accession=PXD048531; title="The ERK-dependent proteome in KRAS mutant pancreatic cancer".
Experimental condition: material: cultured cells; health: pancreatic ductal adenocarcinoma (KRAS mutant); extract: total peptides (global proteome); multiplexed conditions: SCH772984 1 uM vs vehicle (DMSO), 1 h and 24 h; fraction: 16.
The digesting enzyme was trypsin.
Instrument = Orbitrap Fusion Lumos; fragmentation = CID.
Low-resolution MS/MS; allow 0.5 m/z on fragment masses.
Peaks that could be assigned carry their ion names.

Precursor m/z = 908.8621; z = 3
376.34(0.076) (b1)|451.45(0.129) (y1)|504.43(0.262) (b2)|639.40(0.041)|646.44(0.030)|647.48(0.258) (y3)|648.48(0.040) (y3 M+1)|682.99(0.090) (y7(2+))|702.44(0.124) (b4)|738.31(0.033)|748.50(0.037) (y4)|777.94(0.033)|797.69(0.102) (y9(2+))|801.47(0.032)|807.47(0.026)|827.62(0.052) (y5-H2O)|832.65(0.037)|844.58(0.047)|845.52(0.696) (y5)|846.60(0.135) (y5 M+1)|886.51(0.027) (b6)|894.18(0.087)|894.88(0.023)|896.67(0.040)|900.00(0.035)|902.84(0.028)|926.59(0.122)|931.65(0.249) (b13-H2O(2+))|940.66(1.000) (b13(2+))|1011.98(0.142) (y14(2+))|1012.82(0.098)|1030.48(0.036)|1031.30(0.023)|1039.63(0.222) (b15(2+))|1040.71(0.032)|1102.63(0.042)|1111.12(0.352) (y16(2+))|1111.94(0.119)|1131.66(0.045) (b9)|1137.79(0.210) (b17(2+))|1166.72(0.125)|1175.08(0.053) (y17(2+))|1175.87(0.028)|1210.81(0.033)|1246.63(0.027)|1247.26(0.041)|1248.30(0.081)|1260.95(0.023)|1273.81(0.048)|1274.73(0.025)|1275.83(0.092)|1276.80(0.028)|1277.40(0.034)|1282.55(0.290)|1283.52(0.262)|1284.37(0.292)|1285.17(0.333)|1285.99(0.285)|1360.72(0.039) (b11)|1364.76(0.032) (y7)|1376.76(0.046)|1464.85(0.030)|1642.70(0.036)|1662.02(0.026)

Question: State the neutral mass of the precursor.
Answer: Applying (m/z − 1.00728) × 3 yields 2723.564 Da.

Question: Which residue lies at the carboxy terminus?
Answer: Lysine, K.

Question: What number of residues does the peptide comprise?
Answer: It contains 18 residues.

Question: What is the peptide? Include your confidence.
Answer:
  [TMTpro]-AQPTPSSSATQSK[TMTpro]PTPVK[TMTpro] | 99%

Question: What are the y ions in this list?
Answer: y1, y3, y4, y5, y7, y9, y14, y16 and y17.

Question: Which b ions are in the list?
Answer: b1, b2, b4, b6, b9, b11, b13, b15 and b17.